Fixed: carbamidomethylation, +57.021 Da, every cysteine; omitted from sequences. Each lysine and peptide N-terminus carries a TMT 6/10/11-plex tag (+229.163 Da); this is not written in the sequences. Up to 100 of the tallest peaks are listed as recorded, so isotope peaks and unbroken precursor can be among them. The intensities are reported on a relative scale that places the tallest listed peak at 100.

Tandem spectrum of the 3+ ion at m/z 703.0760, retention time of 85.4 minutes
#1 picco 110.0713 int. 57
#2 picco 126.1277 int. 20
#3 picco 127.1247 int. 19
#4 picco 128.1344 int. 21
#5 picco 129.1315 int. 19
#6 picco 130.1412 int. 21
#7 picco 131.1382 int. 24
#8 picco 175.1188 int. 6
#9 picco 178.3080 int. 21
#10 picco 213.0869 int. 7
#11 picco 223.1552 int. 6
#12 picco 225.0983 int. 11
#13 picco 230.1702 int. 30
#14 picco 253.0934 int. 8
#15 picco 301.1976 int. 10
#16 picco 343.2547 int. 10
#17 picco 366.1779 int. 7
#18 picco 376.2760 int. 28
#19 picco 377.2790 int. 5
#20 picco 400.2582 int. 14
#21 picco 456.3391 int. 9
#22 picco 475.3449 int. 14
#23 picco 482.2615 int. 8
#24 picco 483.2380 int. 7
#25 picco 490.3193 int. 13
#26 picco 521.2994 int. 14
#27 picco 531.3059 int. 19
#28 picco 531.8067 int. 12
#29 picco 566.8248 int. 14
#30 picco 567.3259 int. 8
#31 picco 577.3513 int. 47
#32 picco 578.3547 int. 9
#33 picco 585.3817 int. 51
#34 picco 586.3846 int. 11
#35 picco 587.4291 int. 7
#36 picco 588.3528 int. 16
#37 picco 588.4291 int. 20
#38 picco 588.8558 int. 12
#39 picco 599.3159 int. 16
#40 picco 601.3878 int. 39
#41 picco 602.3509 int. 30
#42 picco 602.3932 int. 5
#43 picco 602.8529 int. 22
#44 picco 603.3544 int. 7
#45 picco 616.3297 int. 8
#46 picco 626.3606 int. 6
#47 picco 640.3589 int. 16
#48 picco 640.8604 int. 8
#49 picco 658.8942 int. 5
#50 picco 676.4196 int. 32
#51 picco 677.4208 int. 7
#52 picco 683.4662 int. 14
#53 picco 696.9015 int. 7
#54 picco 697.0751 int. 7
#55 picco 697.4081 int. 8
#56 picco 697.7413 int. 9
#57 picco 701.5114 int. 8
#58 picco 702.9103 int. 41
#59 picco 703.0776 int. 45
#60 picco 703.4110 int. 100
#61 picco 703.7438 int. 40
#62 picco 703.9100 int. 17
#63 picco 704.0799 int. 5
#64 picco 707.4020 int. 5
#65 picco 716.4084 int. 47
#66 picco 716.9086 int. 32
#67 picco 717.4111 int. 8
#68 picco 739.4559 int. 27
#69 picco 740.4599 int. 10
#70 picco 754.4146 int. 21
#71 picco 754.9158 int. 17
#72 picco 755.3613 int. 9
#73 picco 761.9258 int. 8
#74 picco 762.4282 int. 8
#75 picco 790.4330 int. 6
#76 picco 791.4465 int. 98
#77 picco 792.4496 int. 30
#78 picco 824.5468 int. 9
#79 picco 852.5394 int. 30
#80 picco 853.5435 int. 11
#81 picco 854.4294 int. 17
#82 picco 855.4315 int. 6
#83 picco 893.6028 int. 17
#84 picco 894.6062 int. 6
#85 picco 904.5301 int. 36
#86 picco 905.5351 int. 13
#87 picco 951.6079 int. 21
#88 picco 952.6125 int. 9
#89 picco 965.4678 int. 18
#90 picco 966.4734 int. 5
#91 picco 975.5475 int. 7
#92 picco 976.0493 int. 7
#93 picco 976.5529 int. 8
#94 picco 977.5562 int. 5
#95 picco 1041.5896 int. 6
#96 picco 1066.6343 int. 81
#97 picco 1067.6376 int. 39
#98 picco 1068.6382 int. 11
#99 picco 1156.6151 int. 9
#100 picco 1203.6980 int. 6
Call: LLEPGLVDHIDVSNK [0.99]
Modifications: only the fixed ones | Chemical formula: C89[13C]8H161N21[15N]2O28 | Bond coverage: 13 of 14 | Observed mass: 2106.206 Da | Residues whose order the peaks leave open: P4-G5
Annotated peaks: imm. H = 110.07 | tag reporter = 126.13 | tag reporter = 127.12 | tag reporter = 128.13 | tag reporter = 129.13 | tag reporter = 130.14 | tag reporter = 131.14 | int. DH-CO = 225.10 | intact tag = 230.17 | int. DH = 253.09 | b1 = 343.25 | int. DHI = 366.18 | y1 = 376.28 | y1 M+1 = 377.28 | b2 = 456.34 | int. PGLVD = 482.26 | y2 = 490.32 | y7^2+ = 521.30 | y3 = 577.35 | y3 M+1 = 578.35 | b3 = 585.38 | b3 M+1 = 586.38 | b9^2+ = 602.35 | b9^2+ M+1 = 602.85 | b9^2+ M+2 = 603.35 | b10^2+ = 658.89 | y4 = 676.42 | y4 M+1 = 677.42 | p-H2O^3+ = 697.08 | p-H2O^3+ M+1 = 697.41 | p-H2O^3+ M+2 = 697.74 | p^3+ = 703.08 | p^3+ M+1 = 703.41 | p^3+ M+2 = 703.74 | p^3+ M+3 = 704.08 | b11-H2O^2+ = 707.40 | b11^2+ = 716.41 | b11^2+ M+1 = 716.91 | b11^2+ M+2 = 717.41 | b5 = 739.46 | b5 M+1 = 740.46 | y12^2+ = 761.93 | y12^2+ M+1 = 762.43 | y5 = 791.45 | y5 M+1 = 792.45 | a6 = 824.55 | b6 = 852.54 | b6 M+1 = 853.54 | y6 = 904.53 | y6 M+1 = 905.54 | b7 = 951.61 | b7 M+1 = 952.61 | y7 = 1041.59 | b8 = 1066.63 | b8 M+1 = 1067.64 | b8 M+2 = 1068.64 | y8 = 1156.62 | b9 = 1203.70

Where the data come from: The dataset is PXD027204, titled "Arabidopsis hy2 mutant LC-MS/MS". Organism(s): Arabidopsis thaliana. Sample details: strain: Col-4; material: seedlings; genotype: wild type; medium: half-strength Murashige and Skoog, 1% sucrose, agar; fraction: 5. Digestion enzyme: trypsin. Which instrument and fragmentation? Orbitrap Fusion Lumos and HCD.